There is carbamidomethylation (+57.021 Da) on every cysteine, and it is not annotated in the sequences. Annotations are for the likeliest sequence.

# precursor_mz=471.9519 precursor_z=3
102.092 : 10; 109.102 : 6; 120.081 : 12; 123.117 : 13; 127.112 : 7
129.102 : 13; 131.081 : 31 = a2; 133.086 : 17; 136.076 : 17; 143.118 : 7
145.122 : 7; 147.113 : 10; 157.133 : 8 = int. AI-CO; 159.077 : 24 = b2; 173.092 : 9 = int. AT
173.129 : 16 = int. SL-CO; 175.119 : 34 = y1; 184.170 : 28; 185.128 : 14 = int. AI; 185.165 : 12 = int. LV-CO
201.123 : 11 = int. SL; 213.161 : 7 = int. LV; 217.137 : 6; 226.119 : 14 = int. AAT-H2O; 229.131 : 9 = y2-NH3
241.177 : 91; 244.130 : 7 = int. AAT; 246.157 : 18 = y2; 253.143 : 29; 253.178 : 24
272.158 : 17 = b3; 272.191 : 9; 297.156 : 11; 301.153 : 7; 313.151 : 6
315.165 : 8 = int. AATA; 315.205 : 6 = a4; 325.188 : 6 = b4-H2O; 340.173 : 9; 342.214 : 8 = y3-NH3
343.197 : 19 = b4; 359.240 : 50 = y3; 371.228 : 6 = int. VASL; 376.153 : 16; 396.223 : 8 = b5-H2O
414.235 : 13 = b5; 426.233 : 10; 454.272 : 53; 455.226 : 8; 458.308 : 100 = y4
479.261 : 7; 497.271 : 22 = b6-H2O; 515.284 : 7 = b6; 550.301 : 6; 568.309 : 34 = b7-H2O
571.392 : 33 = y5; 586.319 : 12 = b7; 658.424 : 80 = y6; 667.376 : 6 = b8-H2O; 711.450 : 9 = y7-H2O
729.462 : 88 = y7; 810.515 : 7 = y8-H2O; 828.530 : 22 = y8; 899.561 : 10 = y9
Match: SAIAATAVASLVLAR, probability 99%
Theoretical neutral mass: 1412.8351 Da
Mass error: -0.9 ppm
Termini: one end was not made by the enzyme
Order taken from the database: S1-A2

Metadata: Organisms in this study: Chlamydomonas reinhardtii and Saccharomyces cerevisiae. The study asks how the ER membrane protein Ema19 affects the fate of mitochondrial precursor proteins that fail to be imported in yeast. Experimental condition: material: cell lysate; medium: full medium with 2% glucose; extract: GFP-Trap co-immunoprecipitation, on-bead tryptic digest. Peptides were generated by digestion with trypsin. Instrument for these spectra: Q Exactive HF. Where isotope peaks gave a fragment's charge, it was converted to its singly charged m/z.